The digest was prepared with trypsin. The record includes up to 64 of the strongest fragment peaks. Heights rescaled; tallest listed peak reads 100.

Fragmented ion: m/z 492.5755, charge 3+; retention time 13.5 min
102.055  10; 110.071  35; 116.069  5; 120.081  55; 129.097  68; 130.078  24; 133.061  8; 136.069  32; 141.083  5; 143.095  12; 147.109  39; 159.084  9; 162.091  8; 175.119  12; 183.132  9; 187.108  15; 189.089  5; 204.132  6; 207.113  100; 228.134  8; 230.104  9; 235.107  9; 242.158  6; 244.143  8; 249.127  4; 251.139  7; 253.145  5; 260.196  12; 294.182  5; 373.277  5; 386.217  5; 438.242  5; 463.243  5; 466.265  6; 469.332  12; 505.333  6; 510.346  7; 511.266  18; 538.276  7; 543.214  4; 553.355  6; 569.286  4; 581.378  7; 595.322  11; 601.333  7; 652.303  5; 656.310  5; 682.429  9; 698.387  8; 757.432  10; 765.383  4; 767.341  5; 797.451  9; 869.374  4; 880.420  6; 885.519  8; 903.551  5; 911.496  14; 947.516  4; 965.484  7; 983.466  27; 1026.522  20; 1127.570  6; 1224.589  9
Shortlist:
1) SFNTDNDTAHLIK [99%]
PTMs: none
Theoretical neutral mass: 1474.7052 Da
Mass error: -0.4 ppm
Cleavages seen: 10 of 12
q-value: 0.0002
Specificity: one end was not made by the enzyme
Order not fixed by the main ion series: S1-F2, I12-K13
Annotation: {"260.196": "y2 +IK", "373.277": "y3 +L", "510.346": "y4 +H", "581.378": "y5 +A", "682.429": "y6 +T", "797.451": "y7 +D", "911.496": "y8 +N", "1026.522": "y9 +D", "1127.570": "y10 +T", "235.107": "b2 +SF", "1224.589": "y11-NH3", "543.214": "b10-H2O^2", "207.113": "a2", "110.071": "imm H", "120.081": "imm F"}